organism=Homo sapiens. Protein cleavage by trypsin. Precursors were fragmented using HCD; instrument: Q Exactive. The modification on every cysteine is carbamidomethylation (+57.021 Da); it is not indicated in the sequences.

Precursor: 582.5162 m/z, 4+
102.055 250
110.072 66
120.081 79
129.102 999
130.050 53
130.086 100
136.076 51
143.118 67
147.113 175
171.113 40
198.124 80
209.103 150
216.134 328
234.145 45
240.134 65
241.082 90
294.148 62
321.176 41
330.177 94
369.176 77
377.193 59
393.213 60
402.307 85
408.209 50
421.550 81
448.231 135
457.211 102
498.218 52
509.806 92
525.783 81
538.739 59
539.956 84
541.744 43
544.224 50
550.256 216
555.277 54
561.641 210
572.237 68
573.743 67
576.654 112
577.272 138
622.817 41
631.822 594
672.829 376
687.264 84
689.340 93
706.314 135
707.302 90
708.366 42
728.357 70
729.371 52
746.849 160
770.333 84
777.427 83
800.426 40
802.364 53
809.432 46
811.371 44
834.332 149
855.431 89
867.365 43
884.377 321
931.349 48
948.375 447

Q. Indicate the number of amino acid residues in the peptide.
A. It contains 21 residues.

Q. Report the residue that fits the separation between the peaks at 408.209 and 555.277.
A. The peaks are 147.068 apart, matching phenylalanine (F) with residue mass 147.068.

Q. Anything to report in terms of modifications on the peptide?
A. No modification to report.

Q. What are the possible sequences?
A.
1. AHPAAEEEDDPDRPIEFSSSK (confidence 0.99)

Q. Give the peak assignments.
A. Imm-E at 102.055; Imm-H at 110.072; Imm-F at 120.081; y1-H2O at 129.102; y1-NH3 at 130.086; y1 at 147.113; b2 at 209.103; y2-H2O at 216.134; y2 at 234.145; int. PAA at 240.134; y3 at 321.176; int. PAAE at 369.176; b4 at 377.193; y4 at 408.209; y11+++ at 421.550; b5 at 448.231; int. PAAEE at 498.218; y9++ at 525.783; y5 at 555.277; b6 at 577.272; y11-H2O++ at 622.817; y11++ at 631.822; y12++ at 689.340; b7 at 706.314; int. PDRPIE at 708.366; y13++ at 746.849; y14-H2O++ at 802.364; y14++ at 811.371

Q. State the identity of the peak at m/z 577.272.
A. For m/z 577.272, the assignment is b6: the first 6 residues (AHPAAE), charge 1+.

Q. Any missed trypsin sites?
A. Zero missed sites.

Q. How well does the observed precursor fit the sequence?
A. m/z calculated: 582.5160. Resulting error: +0.3 ppm.